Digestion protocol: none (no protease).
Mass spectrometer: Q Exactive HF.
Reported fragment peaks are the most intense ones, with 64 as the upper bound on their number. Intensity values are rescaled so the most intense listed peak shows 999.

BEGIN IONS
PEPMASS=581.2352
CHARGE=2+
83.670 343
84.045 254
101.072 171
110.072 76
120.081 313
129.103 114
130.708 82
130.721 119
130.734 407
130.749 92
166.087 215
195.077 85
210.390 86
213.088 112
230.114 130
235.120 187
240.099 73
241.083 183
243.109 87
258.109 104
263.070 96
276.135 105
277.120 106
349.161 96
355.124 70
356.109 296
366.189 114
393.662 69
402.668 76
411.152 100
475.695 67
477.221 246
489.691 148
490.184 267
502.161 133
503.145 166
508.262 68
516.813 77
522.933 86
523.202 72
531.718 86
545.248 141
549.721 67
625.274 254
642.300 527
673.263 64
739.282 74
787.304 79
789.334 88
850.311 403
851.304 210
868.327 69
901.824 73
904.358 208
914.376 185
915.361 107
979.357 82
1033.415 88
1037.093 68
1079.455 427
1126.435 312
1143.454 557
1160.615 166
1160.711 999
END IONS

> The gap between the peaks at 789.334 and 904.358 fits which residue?
The residue mass of aspartate (D) is 115.027, which matches the gap of 115.024.

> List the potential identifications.
QEDM[+15.9949]PHNQF
Probability: 0.99
Next best: nothing close

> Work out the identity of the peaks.
84.045,E-H2O immonium
101.072,a1
110.072,H immonium
120.081,F immonium
166.087,y1
230.114,a2
235.120,int. PH
240.099,b2-H2O
241.083,b2-NH3
243.109,int. NQ
258.109,b2
263.070,int. DM[+15.9949]
276.135,y2-H2O
277.120,y2-NH3
349.161,int. PHN
355.124,b3-H2O
356.109,b3-NH3
477.221,int. PHNQ
489.691,b8-H2O++
490.184,b8-NH3++
502.161,b4-H2O
503.145,b4-NH3
545.248,y4
625.274,y5-NH3
642.300,y5
789.334,y6
850.311,b7-H2O
851.304,b7-NH3
868.327,b7
904.358,y7
979.357,b8-NH3
1033.415,y8

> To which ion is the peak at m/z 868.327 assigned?
m/z 868.327 = b7; the first 7 residues (QEDMPHN), charge 1+.

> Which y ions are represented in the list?
y1, y4, y5, y6, y7 and y8.

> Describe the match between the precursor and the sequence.
Using the theoretical m/z of 581.2351, one obtains an error of +0.1 ppm.